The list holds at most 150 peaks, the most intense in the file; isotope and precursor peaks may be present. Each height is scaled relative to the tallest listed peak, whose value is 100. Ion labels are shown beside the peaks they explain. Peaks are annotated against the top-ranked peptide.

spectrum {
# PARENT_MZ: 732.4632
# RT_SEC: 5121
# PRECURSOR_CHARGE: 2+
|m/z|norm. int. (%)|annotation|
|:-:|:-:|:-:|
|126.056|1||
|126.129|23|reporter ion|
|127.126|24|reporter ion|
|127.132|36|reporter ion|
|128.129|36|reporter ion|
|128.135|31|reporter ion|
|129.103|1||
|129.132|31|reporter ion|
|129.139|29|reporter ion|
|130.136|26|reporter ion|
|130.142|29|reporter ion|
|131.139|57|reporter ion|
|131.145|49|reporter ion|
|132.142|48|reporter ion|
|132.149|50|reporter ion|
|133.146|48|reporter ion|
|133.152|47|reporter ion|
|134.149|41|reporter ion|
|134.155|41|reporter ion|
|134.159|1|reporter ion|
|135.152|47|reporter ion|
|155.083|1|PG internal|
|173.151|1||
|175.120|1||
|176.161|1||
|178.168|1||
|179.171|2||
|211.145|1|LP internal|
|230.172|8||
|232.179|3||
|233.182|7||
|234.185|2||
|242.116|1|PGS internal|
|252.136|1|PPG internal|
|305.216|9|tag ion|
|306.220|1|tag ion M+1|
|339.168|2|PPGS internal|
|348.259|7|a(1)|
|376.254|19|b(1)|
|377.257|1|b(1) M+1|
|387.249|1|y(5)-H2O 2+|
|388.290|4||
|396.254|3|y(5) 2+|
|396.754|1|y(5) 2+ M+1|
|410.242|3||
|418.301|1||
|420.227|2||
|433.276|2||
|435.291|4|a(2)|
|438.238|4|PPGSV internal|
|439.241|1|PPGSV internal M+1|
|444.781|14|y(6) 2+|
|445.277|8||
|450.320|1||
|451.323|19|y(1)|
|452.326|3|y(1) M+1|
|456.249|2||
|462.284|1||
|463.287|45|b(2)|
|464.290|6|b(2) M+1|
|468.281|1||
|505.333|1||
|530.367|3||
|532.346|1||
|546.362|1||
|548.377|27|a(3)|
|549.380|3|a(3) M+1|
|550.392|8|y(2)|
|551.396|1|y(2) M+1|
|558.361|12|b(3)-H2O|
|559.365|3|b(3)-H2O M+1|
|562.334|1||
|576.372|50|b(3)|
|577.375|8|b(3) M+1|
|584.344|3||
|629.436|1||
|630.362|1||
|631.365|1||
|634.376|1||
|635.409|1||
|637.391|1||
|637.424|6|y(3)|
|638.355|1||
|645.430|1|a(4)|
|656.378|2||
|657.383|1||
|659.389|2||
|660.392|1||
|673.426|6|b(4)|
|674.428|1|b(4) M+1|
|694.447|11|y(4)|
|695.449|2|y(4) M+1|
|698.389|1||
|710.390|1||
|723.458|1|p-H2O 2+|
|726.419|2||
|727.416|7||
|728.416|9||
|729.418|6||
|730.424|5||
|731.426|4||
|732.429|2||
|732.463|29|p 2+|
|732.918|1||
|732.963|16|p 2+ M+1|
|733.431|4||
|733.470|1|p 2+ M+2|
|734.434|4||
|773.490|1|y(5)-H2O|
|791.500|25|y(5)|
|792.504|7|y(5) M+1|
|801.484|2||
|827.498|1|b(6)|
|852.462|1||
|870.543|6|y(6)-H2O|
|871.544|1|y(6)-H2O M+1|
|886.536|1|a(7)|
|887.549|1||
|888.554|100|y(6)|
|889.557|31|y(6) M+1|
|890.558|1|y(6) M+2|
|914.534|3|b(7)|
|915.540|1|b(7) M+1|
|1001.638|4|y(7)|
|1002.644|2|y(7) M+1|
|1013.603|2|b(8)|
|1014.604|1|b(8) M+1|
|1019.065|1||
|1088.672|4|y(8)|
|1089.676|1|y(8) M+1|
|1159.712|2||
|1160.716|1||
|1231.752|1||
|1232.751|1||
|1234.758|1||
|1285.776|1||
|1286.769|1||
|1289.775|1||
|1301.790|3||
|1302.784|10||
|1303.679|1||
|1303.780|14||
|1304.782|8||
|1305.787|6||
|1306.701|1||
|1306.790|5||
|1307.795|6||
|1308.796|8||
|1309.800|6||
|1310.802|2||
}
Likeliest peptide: [TMTpro]-ASLPPGSVK[TMTpro]
Certainty: 0.99
Formula: C54[13C]14H116N12[15N]4O18
Monoisotopic mass: 1462.9005 Da
Share of listed intensity explained: 86%
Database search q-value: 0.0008
Source protein: Dedicator of cytokinesis protein 3 (Dock3, Q8CIQ7)
Location: 2004-2012
Residues the ladder does not order: none

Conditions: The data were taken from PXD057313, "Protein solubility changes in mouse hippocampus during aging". The sample was obtained from Mus musculus. Recorded for this sample: run type: fraction series; material: hippocampus; fraction: 6. The digestion used trypsin. Fragmentation by HCD; spectra measured on Orbitrap Exploris 480.